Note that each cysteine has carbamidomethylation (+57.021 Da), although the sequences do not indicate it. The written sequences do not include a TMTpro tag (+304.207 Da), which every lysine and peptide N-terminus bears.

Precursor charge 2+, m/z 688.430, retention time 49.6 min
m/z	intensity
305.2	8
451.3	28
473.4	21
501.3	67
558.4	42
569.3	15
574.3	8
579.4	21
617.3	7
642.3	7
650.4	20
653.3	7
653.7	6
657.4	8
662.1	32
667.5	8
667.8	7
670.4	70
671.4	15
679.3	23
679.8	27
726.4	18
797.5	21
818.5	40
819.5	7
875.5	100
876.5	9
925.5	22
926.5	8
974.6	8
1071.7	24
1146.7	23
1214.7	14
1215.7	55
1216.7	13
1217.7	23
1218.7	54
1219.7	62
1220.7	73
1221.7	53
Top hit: PVGPAAQK
Reliability: 99%
Modifications: only the fixed ones; Elemental formula: C50[13C]14H108N12[15N]4O16; Cleavages seen: 6 of 7; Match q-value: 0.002; Taxon: Streptomyces formicae; Precursor neutral mass: 1374.845 Da; Residues the ladder does not order: P4-A5
Ion assignments: 451.3 -> y1, 473.4 -> a2, 501.3 -> b2, 558.4 -> b3, 579.4 -> y2, 650.4 -> y3, 679.3 -> p-18^2, 726.4 -> b5, 797.5 -> b6, 818.5 -> y5, 819.5 -> y5 iso1, 875.5 -> y6, 876.5 -> y6 iso1, 925.5 -> b7, 926.5 -> b7 iso1, 974.6 -> y7

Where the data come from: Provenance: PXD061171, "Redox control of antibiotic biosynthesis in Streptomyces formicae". Sample origin: Streptomyces formicae. Protease for the digest: trypsin. Note that the data were acquired on Orbitrap Eclipse with CID fragmentation. Fragment masses are of low resolution, good to about 0.5 m/z.